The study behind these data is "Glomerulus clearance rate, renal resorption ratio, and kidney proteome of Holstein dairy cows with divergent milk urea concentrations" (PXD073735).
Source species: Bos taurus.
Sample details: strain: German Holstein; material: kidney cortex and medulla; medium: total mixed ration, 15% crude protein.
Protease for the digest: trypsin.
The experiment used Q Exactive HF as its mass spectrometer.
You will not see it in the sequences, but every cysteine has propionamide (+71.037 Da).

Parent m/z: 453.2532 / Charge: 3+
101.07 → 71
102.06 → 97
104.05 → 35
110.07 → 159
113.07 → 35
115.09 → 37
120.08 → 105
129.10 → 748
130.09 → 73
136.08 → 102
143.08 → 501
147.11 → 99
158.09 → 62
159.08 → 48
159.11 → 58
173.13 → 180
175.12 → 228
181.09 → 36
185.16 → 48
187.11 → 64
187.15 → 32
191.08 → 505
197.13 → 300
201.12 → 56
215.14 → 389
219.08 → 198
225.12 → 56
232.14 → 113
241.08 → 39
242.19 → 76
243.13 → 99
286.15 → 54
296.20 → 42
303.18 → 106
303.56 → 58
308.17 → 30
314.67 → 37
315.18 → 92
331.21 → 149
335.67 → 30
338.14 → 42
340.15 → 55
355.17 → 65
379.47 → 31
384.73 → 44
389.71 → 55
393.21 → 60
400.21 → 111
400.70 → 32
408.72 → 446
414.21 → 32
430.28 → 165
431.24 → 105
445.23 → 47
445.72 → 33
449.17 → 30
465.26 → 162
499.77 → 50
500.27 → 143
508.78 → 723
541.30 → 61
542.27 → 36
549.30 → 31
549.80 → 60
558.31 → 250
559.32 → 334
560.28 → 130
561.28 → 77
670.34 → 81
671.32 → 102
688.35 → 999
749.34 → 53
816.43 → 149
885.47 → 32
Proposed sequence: ELVSLKQEQQR
Confidence: almost certain
Chemical formula: C57H100N18O20
Theoretical neutral mass: 1356.7361 Da
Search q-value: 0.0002
Organism: Bos taurus
Order not shown by the fragments: E1-L2, K6-Q7
Assignments: y1 175.12, y2 303.18, y3 431.24, y4 560.28, y6 816.43, y6 2+ 408.72, y7 2+ 465.26, y8 2+ 508.78, y9 2+ 558.31, b2 243.13, y1-NH3 158.09, y2-NH3 286.15, y3-NH3 414.21, y4-H2O 542.27, y5-NH3 671.32, y5-H2O 2+ 335.67, y6-NH3 2+ 400.21, y8-H2O 2+ 499.77, y8-NH3 2+ 500.27, y9-H2O 2+ 549.30, y9-NH3 2+ 549.80, b2-H2O 225.12, a1 102.06, a2 215.14, imm(Q) 101.07